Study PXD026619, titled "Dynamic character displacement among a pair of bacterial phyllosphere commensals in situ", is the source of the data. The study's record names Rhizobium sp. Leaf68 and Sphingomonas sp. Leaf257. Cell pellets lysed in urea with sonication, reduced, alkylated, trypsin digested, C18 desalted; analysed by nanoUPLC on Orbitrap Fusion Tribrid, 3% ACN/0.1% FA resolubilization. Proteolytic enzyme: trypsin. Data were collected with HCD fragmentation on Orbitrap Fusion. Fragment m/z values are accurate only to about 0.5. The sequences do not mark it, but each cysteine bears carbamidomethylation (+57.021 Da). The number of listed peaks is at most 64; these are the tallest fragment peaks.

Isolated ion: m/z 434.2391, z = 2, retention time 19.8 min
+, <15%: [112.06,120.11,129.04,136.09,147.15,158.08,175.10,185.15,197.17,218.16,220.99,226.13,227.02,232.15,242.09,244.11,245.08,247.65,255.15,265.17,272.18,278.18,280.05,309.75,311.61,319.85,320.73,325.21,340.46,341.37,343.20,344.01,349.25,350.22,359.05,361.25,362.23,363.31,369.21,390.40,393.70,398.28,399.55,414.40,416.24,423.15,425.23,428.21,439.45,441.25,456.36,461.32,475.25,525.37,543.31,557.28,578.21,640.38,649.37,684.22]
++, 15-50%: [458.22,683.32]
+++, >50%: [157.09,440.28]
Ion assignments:
y1 +R 175.10
y2 +P 272.18
y3 +A 343.20
y4 +P 440.28
y7 +GAD 683.32
b2 +AI 185.15
b3 +G 242.09
b5 +AD 428.21
b6 +P 525.37
y2-NH3 255.15
y3-H2O 325.21
b7-H2O 578.21
a2 157.09
parent-H2O²⁺ 425.23
y4 13C 441.25
y7 13C 684.22
Sequences that fit: {"AIGADPAPR": "firm, 99%"}
PTMs: none; Molecular formula: C37H62N12O12; Precursor error: +3.0 ppm; Matched intensity: 49%